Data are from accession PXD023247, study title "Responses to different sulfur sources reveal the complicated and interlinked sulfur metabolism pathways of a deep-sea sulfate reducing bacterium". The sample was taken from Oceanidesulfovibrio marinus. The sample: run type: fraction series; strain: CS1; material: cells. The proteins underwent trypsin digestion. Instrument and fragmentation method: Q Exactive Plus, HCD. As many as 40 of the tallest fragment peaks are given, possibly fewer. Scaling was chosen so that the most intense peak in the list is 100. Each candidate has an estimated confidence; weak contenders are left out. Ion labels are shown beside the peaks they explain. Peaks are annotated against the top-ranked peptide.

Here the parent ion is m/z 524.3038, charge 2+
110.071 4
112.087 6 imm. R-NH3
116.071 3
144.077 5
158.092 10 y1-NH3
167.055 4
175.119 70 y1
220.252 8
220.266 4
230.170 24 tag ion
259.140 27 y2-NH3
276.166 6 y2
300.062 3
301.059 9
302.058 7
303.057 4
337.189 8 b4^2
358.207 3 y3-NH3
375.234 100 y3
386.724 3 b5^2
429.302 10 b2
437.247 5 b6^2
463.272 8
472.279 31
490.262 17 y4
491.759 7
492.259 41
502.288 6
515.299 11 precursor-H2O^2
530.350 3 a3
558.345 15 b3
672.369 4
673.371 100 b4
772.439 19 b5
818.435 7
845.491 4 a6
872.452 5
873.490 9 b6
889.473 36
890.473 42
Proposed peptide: (+229.16)-KAEDVTR, weak, 60% or K(+229.16)AEDVTR, very weak, 5%
The fragments leave the site open.
Observed mass: 1046.593 Da